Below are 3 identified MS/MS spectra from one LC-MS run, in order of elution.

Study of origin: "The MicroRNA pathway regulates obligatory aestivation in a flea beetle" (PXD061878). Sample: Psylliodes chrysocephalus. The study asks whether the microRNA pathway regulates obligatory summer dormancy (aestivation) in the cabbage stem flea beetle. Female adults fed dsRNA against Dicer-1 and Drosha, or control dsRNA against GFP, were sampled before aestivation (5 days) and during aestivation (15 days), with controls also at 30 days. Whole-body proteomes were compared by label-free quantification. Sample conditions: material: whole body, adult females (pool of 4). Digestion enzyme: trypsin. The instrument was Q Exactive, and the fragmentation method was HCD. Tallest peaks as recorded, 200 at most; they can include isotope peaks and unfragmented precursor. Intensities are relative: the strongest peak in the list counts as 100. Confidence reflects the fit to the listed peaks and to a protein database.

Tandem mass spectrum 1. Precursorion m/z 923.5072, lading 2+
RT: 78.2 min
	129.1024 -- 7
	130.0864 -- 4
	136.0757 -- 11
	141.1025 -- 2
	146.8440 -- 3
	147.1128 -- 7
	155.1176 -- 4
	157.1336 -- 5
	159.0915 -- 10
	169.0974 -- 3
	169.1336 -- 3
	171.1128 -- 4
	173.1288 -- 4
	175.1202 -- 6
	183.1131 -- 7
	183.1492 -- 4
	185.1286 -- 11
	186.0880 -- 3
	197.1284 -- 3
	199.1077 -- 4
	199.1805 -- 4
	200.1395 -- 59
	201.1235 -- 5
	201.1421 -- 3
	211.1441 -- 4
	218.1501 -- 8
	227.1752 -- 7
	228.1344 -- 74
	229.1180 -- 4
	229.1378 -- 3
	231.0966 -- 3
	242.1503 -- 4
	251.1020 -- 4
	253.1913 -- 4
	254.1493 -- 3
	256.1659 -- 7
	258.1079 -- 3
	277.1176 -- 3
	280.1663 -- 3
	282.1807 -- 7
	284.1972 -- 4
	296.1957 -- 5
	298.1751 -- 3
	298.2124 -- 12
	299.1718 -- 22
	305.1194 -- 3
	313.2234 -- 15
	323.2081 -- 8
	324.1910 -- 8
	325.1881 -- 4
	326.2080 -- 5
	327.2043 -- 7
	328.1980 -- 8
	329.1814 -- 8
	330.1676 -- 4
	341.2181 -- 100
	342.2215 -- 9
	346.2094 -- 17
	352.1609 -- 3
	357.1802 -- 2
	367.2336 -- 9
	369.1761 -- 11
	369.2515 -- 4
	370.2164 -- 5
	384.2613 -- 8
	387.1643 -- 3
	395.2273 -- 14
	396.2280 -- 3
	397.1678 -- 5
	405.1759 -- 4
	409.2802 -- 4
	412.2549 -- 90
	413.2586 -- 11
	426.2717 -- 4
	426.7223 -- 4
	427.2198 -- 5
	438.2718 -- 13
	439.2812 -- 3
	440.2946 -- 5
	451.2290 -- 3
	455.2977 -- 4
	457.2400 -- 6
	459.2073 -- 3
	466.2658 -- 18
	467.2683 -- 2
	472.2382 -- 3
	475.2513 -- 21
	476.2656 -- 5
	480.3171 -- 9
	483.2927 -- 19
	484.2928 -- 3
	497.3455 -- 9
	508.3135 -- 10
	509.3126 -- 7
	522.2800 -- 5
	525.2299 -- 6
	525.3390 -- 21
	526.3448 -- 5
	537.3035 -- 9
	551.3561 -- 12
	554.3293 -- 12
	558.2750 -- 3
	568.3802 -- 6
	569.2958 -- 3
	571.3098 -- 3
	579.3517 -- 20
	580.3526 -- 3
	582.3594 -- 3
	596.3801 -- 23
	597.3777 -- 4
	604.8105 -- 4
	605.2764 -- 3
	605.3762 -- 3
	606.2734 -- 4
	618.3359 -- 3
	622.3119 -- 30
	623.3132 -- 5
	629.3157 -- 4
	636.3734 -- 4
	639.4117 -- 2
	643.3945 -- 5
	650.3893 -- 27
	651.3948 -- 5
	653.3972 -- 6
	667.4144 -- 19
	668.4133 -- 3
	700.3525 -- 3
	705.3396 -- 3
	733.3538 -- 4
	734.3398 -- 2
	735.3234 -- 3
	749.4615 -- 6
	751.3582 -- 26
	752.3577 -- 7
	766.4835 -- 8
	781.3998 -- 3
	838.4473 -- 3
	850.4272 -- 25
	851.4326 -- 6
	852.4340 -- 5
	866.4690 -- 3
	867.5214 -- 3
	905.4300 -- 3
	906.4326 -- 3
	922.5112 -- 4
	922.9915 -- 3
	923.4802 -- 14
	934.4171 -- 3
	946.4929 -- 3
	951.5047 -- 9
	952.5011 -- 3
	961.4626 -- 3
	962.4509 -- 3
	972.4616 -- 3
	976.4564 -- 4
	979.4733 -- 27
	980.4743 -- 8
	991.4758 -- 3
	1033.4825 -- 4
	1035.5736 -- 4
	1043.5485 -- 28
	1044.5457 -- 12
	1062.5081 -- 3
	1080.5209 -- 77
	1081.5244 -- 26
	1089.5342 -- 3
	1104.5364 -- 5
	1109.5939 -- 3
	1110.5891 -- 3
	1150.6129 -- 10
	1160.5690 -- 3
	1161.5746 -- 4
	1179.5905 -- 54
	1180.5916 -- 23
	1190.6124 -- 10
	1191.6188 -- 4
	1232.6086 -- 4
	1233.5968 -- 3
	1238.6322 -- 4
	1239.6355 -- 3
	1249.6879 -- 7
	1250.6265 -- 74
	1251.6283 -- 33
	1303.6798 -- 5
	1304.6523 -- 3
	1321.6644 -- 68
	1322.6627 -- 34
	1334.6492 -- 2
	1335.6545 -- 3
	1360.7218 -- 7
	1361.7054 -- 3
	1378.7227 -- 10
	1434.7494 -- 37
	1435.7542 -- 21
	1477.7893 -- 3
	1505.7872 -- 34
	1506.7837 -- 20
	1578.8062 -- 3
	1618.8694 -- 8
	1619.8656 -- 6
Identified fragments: 129.1024 y1-H2O; 130.0864 y1-NH3; 147.1128 y1; 157.1336 int. LA-CO; 171.1128 int. AV; 185.1286 int. LA; 199.1805 int. LL-CO; 200.1395 a2; 201.1235 y2-NH3; 201.1421 a2 isotope; 218.1501 y2; 227.1752 int. LL; 228.1344 b2; 229.1180 int. EV; 229.1378 b2 isotope; 231.0966 int. TE; 242.1503 int. AAV; 256.1659 int. ALA; 258.1079 int. EQ; 277.1176 int. EF; 298.2124 int. LLA; 313.2234 a3; 323.2081 b3-H2O; 324.1910 b3-NH3; 327.2043 int. ALAA; 328.1980 y3-H2O; 329.1814 y3-NH3; 330.1676 int. VTE; 341.2181 b3; 342.2215 b3 isotope; 346.2094 y3; 369.2515 int. LALA; 384.2613 a4; 387.1643 int. FEQ-H2O; 395.2273 b4-NH3; 396.2280 b4-NH3 isotope; 405.1759 int. FEQ; 412.2549 b4; 413.2586 b4 isotope; 457.2400 y4-H2O; 459.2073 int. TEVE; 475.2513 y4; 497.3455 a5; 508.3135 b5-NH3; 509.3126 b5-NH3 isotope; 525.3390 b5; 526.3448 b5 isotope; 568.3802 a6; 579.3517 b6-NH3; 580.3526 b6-NH3 isotope; 596.3801 b6; 597.3777 b6 isotope; 650.3893 b7-NH3; 651.3948 b7-NH3 isotope; 667.4144 b7; 668.4133 b7 isotope; 733.3538 y6-H2O; 734.3398 y6-NH3; 749.4615 b8-NH3; 751.3582 y6; 752.3577 y6 isotope; 766.4835 b8; 850.4272 y7; 851.4326 y7 isotope; 852.4340 y7 2nd isotope; 961.4626 y8-H2O; 962.4509 y8-NH3; 979.4733 y8; 980.4743 y8 isotope; 1062.5081 y9-H2O; 1080.5209 y9; 1081.5244 y9 isotope; 1161.5746 y10-H2O; 1179.5905 y10; 1180.5916 y10 isotope; 1232.6086 y11-H2O; 1233.5968 y11-NH3; 1250.6265 y11; 1251.6283 y11 isotope; 1321.6644 y12; 1322.6627 y12 isotope; 1434.7494 y13; 1435.7542 y13 isotope; 1505.7872 y14; 1506.7837 y14 isotope; 1618.8694 y15; 1619.8656 y15 isotope
Best hit: NLLALAAVTEVEFEQAK, probability 90%
Bonds covered: 14 of 16 | Organism: Psylliodes chrysocephalus | Stretches of unproven order: N1-L2, E12-F13

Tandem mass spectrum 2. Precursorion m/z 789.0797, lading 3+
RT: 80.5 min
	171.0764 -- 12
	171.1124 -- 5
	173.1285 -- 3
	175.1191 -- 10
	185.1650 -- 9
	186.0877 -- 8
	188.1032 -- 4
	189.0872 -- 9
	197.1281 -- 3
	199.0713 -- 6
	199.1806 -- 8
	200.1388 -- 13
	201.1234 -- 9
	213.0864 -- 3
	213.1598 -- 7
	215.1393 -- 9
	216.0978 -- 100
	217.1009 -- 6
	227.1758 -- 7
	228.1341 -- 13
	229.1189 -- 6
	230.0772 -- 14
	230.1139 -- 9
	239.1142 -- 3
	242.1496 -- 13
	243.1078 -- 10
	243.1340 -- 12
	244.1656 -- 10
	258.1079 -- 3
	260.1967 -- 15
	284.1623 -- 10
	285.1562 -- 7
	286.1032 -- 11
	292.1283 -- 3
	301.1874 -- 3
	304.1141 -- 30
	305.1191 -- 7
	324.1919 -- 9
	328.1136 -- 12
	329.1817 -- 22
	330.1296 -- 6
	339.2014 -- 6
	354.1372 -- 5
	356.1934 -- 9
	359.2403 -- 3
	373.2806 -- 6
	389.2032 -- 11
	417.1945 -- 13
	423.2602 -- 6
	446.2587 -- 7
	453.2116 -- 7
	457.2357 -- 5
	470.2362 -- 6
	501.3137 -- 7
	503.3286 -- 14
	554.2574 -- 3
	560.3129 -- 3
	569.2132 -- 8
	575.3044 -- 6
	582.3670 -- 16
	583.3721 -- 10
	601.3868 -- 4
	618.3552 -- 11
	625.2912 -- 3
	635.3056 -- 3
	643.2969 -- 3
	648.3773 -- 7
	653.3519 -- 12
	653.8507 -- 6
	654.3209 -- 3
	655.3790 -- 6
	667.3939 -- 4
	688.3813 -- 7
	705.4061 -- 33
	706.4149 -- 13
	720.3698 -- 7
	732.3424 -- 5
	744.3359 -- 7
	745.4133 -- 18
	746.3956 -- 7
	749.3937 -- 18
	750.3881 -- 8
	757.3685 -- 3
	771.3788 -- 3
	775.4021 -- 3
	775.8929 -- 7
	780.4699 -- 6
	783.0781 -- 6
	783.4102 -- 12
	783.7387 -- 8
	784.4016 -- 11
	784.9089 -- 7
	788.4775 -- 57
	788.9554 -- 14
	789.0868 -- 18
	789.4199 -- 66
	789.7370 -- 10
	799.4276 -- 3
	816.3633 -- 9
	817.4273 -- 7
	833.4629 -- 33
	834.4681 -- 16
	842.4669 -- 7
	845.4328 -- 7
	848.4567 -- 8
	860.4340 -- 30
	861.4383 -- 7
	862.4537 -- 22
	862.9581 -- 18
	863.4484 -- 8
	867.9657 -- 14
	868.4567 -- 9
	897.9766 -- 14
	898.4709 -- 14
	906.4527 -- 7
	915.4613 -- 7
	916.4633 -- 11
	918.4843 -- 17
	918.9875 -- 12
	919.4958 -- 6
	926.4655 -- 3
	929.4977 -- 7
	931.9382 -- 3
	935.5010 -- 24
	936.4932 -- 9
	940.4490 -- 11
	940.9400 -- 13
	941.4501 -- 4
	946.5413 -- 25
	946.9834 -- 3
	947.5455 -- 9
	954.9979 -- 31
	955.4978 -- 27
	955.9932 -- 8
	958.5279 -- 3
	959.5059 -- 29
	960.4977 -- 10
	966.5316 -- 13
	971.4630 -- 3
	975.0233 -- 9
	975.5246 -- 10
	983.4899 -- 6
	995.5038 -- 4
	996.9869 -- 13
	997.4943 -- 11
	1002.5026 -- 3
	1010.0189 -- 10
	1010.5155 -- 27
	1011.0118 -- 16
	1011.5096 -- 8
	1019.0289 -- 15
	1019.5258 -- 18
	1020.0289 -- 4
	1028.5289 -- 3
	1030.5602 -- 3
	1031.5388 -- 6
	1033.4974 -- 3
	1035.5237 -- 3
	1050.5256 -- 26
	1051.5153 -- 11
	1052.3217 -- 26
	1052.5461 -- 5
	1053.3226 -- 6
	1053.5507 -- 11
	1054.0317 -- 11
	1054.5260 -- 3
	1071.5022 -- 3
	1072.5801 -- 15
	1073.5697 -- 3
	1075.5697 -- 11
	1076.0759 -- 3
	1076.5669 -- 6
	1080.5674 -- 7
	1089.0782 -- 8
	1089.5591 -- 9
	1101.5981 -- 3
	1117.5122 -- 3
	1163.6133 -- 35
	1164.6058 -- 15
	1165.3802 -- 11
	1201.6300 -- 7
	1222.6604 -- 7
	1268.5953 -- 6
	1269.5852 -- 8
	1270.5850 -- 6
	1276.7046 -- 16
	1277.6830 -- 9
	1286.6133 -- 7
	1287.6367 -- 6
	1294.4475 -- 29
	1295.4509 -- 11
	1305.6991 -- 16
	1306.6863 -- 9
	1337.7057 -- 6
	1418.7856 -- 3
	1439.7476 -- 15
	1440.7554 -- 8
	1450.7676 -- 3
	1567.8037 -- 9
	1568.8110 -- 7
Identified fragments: 171.0764 b2-H2O; 189.0872 b2; 260.1967 y2; 286.1032 b3-H2O; 304.1141 b3; 305.1191 b3 isotope; 373.2806 y3; 389.2032 a4; 417.1945 b4; 601.3868 y5; 750.3881 b7-H2O; 757.3685 b13++; 783.0781 prec-H2O+++; 783.4102 prec-NH3+++; 783.7387 prec-NH3+++ isotope; 789.0868 prec+++; 799.4276 y13++; 867.9657 y14++; 915.4613 b8; 918.4843 y15++; 918.9875 y15++ isotope; 919.4958 y15++ 2nd isotope; 931.9382 b16-NH3++; 940.4490 b16++; 966.5316 y8; 975.0233 y16++; 975.5246 y16++ isotope; 996.9869 b17++; 997.4943 b17++ isotope; 1010.5155 b9-H2O; 1028.5289 b9; 1080.5674 y18-NH3++; 1089.0782 y18++; 1268.5953 b11-H2O; 1286.6133 b11; 1337.7057 y11; 1450.7676 y12
Best hit: STDILTHFLEELNNHDILLK, probability 90%
Bonds covered: 15 of 19 | Organism: Psylliodes chrysocephalus | Stretches of unproven order: S1-T2, N14-H15, L19-K20
Likely co-fragmented peptide: VLGLHFIGPNAGEIIQGFAAAIR, charge 3, m/z 788.78; its peaks: 175.1191 y1; 213.1598 b2; 359.2403 y3; 501.3137 y5; 667.3939 b6; 705.4061 y7; 833.4629 y8; 946.5413 y9; 1305.6991 b13; 1418.7856 b14

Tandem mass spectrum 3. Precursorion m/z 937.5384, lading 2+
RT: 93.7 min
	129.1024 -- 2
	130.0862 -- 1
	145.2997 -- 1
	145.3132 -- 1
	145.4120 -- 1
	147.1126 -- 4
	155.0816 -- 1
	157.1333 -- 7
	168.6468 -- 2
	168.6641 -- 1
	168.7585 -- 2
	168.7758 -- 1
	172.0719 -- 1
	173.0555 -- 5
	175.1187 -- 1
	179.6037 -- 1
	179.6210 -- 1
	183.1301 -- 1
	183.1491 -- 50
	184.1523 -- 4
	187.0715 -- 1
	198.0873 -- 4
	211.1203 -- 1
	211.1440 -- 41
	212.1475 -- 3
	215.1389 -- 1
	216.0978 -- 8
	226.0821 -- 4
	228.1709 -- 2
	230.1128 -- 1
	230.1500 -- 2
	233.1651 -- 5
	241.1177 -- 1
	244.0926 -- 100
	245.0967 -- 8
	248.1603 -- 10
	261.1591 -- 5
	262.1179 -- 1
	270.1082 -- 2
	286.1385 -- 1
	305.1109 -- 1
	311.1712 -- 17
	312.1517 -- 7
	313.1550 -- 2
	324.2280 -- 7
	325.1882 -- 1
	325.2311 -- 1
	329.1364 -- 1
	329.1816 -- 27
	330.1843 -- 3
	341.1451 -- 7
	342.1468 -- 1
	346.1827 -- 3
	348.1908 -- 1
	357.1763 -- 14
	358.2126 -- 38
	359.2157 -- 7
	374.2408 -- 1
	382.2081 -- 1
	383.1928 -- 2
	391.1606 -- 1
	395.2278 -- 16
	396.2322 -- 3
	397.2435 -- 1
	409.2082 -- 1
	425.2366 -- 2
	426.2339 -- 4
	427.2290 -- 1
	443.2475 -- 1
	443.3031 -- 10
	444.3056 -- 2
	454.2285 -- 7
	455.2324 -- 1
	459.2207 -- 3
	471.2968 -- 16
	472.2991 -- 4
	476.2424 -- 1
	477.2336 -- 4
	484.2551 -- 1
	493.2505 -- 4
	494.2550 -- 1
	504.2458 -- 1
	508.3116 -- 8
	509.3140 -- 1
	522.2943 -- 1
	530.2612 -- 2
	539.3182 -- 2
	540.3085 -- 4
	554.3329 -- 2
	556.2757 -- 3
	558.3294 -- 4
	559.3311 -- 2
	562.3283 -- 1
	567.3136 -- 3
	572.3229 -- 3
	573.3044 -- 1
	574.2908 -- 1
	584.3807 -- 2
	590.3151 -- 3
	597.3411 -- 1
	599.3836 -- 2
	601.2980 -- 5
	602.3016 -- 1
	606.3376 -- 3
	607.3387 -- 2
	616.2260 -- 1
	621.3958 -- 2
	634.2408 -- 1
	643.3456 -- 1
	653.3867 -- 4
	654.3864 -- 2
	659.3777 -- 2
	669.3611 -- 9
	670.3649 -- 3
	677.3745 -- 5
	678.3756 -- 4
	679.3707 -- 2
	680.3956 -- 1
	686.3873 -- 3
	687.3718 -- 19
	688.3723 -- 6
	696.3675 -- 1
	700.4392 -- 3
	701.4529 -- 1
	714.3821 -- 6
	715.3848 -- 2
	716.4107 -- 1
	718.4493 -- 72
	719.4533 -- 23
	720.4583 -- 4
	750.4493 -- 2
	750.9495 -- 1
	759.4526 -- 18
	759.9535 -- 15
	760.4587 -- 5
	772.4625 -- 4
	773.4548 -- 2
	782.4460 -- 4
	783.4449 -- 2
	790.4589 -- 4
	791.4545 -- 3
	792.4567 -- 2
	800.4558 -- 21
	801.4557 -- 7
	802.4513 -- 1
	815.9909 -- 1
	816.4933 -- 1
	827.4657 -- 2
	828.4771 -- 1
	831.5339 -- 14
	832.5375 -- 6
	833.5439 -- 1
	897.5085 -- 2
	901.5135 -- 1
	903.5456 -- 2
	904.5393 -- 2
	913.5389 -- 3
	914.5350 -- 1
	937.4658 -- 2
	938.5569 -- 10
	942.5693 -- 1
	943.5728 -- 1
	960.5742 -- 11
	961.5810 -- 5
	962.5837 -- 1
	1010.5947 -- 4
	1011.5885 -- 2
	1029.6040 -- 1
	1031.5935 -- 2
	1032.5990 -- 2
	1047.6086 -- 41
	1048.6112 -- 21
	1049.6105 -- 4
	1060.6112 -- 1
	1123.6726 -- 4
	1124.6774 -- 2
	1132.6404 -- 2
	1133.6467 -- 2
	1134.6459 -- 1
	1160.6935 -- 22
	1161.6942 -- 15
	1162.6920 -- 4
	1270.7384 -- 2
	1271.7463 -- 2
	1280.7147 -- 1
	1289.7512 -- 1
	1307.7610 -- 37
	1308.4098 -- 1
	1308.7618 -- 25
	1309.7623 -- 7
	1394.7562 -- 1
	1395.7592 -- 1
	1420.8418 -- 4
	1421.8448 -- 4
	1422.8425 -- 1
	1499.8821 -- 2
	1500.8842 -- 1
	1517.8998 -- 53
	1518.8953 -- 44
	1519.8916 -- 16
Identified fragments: 129.1024 y1-H2O; 130.0862 y1-NH3; 147.1126 y1; 173.0555 b2; 183.1491 int. IP-CO; 184.1523 int. IP-CO isotope; 187.0715 int. DA; 211.1440 int. IP; 212.1475 int. IP isotope; 216.0978 a3; 226.0821 b3-H2O; 230.1500 y2-H2O; 233.1651 int. IF-CO; 244.0926 b3; 245.0967 b3 isotope; 248.1603 y2; 261.1591 int. IF; 324.2280 int. IPI; 325.2311 int. IPI isotope; 329.1816 a4; 330.1843 a4 isotope; 348.1908 int. FLS; 357.1763 b4; 358.2126 int. PIF; 359.2157 int. PIF isotope; 374.2408 int. IFL; 395.2278 y3; 396.2322 y3 isotope; 426.2339 a5; 443.2475 int. LSEI; 454.2285 b5; 455.2324 b5 isotope; 471.2968 int. IPIF; 472.2991 int. IPIF isotope; 477.2336 int. FLSE; 508.3116 y4; 509.3140 y4 isotope; 539.3182 a6; 558.3294 int. PIFLS; 559.3311 int. PIFLS isotope; 567.3136 b6; 621.3958 y5; 686.3873 a7; 687.3718 int. PIFLSE; 688.3723 int. PIFLSE isotope; 696.3675 b7-H2O; 700.4392 y6-H2O; 714.3821 b7; 715.3848 b7 isotope; 718.4493 y6; 719.4533 y6 isotope; 720.4583 y6 2nd isotope; 750.4493 y13-H2O++; 750.9495 y13-H2O++ isotope; 759.4526 y13++; 759.9535 y13++ isotope; 760.4587 y13++ 2nd isotope; 815.9909 y14++; 816.4933 y14++ isotope; 827.4657 b8; 831.5339 y7; 832.5375 y7 isotope; 833.5439 y7 2nd isotope; 942.5693 y8-H2O; 943.5728 y8-H2O isotope; 960.5742 y8; 961.5810 y8 isotope; 962.5837 y8 2nd isotope; 1029.6040 y9-H2O; 1047.6086 y9; 1048.6112 y9 isotope; 1049.6105 y9 2nd isotope; 1160.6935 y10; 1161.6942 y10 isotope; 1162.6920 y10 2nd isotope; 1289.7512 y11-H2O; 1307.7610 y11; 1308.7618 y11 isotope; 1309.7623 y11 2nd isotope; 1420.8418 y12; 1421.8448 y12 isotope; 1422.8425 y12 2nd isotope; 1499.8821 y13-H2O; 1500.8842 y13-H2O isotope; 1517.8998 y13; 1518.8953 y13 isotope; 1519.8916 y13 2nd isotope
Best hit: GDAIPIFLSEIPLLFTK, probability 99%
Bonds covered: 15 of 16 | Organism: Psylliodes chrysocephalus | Stretches of unproven order: G1-D2